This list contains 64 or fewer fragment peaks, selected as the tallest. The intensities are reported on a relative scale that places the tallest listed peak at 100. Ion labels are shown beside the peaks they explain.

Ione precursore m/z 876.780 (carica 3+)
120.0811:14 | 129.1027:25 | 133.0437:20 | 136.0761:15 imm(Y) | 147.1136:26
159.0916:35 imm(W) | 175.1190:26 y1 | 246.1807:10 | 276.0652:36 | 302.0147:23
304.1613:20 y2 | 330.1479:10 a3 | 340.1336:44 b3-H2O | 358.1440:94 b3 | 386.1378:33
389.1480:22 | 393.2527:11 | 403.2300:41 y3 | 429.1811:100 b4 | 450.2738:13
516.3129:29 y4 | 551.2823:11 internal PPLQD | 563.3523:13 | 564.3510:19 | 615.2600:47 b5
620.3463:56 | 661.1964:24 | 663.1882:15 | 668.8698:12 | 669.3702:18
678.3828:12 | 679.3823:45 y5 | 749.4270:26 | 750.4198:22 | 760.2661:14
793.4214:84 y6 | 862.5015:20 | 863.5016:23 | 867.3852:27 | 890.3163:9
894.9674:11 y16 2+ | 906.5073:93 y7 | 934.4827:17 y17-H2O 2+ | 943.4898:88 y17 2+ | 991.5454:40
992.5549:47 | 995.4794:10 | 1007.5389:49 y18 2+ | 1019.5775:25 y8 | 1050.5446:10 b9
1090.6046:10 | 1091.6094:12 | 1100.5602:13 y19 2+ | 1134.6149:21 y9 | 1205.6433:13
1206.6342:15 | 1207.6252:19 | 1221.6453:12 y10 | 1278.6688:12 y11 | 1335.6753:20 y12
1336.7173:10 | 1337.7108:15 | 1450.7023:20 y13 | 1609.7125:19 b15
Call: C(pyrocam)TLAWKPPLQDGGSDIINYIVER, fair

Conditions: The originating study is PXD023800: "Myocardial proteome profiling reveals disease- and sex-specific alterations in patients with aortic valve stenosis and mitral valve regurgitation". The sample material stems from Homo sapiens. Sample details: run type: pooled QC; method: Q Exactive HF-X, label-free data-dependent acquisition, unfractionated. Proteolysis was carried out with trypsin. Fragmentation mode: HCD.